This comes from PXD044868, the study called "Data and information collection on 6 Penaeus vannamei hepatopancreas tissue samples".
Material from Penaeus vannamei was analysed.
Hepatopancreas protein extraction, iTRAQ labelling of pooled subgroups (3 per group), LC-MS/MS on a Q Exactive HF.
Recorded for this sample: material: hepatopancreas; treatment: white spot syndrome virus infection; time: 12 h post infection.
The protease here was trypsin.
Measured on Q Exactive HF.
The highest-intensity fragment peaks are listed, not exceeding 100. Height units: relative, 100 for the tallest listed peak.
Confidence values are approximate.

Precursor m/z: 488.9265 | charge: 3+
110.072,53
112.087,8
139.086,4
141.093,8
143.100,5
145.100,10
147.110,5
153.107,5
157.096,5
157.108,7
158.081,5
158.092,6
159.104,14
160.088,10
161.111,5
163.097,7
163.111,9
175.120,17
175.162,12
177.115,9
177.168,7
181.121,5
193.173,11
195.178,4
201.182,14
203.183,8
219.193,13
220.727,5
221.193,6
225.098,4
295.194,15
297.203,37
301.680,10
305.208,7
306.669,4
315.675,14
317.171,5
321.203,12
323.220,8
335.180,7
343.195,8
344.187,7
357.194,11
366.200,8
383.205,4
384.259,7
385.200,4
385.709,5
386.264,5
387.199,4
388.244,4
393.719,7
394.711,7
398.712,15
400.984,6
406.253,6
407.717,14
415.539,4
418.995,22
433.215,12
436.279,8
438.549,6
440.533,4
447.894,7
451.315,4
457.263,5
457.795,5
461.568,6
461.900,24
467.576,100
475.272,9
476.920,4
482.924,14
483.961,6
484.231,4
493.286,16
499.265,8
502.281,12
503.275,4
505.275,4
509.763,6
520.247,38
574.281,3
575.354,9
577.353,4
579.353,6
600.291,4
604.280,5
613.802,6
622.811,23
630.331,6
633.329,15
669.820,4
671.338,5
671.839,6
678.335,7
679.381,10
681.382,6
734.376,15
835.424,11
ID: [iTRAQ8plex]-TSHTTISGGGSR
Posterior probability: 99%
PTMs: an iTRAQ 8-plex tag on the N-terminus
Molecular formula: C52[13C]7H101N20[15N]O22
Calculated mass: 1463.7635 Da
Error: -4.0 ppm
Bonds covered: 9 of 11
From protein: Keratin, type II cytoskeletal 1 (KRT1, P04264)
Location: 507-518
Peptide ends: one end was not made by the enzyme
Peak identities: 110.07 [imm H]; 112.09 [imm R-NH3]; 157.11 [y1-H2O]; 158.09 [y1-NH3]; 160.09 [y3++]; 175.12 [y1]; 306.67 [b3-H2O++]; 315.68 [b3++]; 317.17 [y7++]; 357.19 [b4-H2O++]; 366.20 [b4++]; 406.25 [b1]; 407.72 [b5-H2O++]; 433.22 [y5]; 482.92 [parent-H2O+++]; 493.29 [b2]; 520.25 [y6]; 633.33 [y7]; 734.38 [y8]; 835.42 [y9]